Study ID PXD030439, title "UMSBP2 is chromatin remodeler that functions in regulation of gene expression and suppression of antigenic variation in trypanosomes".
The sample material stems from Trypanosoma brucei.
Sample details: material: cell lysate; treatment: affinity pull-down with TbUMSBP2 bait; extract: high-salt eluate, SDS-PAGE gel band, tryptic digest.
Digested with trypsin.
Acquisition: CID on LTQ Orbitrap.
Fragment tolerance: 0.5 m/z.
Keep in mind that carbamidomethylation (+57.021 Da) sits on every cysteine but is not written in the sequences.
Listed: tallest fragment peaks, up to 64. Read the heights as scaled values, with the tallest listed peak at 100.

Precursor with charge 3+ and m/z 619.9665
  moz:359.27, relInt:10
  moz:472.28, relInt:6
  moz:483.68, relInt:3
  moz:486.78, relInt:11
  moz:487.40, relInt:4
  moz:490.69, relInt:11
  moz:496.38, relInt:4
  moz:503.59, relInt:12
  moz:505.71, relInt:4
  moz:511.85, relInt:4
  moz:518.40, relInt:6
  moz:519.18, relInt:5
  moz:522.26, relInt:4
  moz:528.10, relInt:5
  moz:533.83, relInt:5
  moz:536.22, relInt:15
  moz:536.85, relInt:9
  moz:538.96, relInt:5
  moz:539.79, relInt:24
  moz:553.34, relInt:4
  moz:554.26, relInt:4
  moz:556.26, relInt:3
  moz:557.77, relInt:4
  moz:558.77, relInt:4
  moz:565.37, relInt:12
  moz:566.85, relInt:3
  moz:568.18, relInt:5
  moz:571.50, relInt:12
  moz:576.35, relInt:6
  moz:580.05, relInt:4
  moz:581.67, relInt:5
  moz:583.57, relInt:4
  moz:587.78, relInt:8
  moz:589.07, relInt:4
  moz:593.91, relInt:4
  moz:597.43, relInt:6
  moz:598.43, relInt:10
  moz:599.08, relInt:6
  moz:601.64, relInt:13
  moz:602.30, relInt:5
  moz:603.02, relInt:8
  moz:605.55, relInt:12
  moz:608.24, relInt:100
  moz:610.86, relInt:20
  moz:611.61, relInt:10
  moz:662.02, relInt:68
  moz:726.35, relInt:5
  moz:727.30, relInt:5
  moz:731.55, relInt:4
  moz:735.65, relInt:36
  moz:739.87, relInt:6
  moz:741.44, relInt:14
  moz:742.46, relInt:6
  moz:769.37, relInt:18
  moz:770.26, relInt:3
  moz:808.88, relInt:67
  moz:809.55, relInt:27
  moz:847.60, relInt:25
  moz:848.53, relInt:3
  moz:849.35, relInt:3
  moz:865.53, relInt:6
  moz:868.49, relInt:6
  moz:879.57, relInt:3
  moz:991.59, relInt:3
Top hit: QIFFTSEHVSEGHPDK
Estimated probability: 0.99
Competing matches: none
Formula: C83H120N22O27 | Calculated mass: 1856.8693 Da | Precursor error: +4.5 ppm | Share of listed intensity explained: 47%
Marked peaks: [(359.27, "y3"), (486.78, "b8-H2O^2+"), (490.69, "y13^3+"), (503.59, "y9^2+"), (536.22, "b4 or y5-NH3"), (539.79, "y14^3+"), (553.34, "y5"), (571.50, "b15^3+ or y15-H2O^3+"), (662.02, "y12^2+"), (735.65, "y13^2+"), (741.44, "b13-H2O^2+"), (769.37, "y7"), (770.26, "y7 iso1"), (808.88, "y14^2+"), (847.60, "b15-H2O^2+"), (865.53, "y15^2+"), (868.49, "y8")]